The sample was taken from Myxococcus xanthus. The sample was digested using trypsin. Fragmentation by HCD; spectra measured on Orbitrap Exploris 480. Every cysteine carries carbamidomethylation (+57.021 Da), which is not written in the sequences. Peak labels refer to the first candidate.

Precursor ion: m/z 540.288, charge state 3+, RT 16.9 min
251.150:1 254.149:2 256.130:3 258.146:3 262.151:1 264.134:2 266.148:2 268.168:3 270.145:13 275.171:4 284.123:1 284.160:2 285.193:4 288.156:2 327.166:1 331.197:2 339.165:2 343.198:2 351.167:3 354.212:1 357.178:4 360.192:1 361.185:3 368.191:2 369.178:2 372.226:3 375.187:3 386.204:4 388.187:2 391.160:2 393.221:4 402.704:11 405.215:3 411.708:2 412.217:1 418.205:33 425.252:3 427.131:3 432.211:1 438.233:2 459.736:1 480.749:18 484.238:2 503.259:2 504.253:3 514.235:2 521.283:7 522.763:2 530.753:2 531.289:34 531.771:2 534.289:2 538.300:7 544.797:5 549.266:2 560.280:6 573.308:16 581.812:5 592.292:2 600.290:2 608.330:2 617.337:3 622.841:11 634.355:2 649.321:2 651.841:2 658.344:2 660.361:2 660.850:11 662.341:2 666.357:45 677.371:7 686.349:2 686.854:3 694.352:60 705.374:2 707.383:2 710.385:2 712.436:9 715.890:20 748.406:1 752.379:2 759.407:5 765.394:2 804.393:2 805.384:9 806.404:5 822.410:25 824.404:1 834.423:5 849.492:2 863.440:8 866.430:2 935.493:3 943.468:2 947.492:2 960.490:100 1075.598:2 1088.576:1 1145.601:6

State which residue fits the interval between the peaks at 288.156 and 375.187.
The gap is 87.031, which matches serine (S), residue mass 87.032.

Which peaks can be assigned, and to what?
393.221 y3; 521.283 y4; 677.371 y6; 863.440 y8; 960.490 y9; 480.749 y9++; 1088.576 y10; 544.797 y10++; 1145.601 y11; 573.308 y11++; 622.841 y12++; 666.357 y13++; 715.890 y14++; 759.407 y15++; 288.156 b3; 375.187 b4; 504.253 y4-NH3; 943.468 y9-NH3; 707.383 y14-NH3++; 270.145 b3-H2O; 357.178 b4-H2O; 534.289 precursor-H2O+++; 284.123 internal PGE; 285.193 internal VGK; 343.198 internal VSVG; 372.226 internal SVGK; 412.217 internal KPGE

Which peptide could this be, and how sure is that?
TSVSVGKPGEGVQFAR, probability 99%
Further peaks fit a co-eluting peptide: GSLQYLGEGR, 2+, precursor 540.28. Ions: 258.146 b3; 361.185 y3; 386.204 b4; 418.205 y4; 531.289 y5; 549.266 b5; 694.352 y6; 822.410 y7; 935.493 y8